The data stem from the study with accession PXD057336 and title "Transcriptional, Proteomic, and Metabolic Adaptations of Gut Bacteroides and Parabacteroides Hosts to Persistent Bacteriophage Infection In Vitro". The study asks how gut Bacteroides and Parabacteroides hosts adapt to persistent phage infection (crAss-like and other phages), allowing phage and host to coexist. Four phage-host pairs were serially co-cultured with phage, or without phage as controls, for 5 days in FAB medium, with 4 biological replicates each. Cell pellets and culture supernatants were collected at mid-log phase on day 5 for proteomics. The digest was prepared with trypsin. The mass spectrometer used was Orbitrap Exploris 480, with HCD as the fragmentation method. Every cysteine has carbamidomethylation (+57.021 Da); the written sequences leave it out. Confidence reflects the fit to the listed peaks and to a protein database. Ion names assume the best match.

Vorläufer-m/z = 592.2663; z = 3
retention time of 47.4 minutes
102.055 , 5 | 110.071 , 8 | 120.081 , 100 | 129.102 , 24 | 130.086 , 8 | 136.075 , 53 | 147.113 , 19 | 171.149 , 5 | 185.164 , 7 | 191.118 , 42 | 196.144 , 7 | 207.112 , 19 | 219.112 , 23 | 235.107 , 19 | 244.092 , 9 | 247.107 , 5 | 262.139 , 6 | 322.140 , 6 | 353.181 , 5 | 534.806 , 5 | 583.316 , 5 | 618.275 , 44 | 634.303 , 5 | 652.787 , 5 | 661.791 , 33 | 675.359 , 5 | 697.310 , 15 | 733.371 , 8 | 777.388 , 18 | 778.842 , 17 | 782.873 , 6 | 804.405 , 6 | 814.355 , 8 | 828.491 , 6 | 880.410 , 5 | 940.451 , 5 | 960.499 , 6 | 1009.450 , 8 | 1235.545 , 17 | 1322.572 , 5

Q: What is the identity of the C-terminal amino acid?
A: Lysine [K].

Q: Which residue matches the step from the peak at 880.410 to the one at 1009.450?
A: Peak-to-peak difference 129.040; matches glutamate (E), residue mass 129.043.

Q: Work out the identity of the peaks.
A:
y1 +K: 147.113
y2 +D: 262.139
y7: 880.410
y8 +E: 1009.450
y10 +PE: 1235.545
y10++: 618.275
y11 +S: 1322.572
y11++: 661.791
y12++ +A: 697.310
y13++ +Y: 778.842
y14++ +A: 814.355
b2 +FA: 219.112
y1-H2O: 129.102
y1-NH3: 130.086
y11-H2O++: 652.787
a2: 191.118
internal-AY-CO: 207.112
internal-AY: 235.107
internal-YAS: 322.140
immonium E: 102.055
immonium F: 120.081
immonium Y: 136.075

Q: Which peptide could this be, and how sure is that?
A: FAYASPEEEKETMDK
Confidence: very strong
Other possibilities: -

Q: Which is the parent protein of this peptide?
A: Glycosyl hydrolase family 109 protein 1 (BILFYP9_04770, A0A6N2XHH7, Bacteroides intestinalis), residues 479 to 493; number of other genes with the same peptide: 4.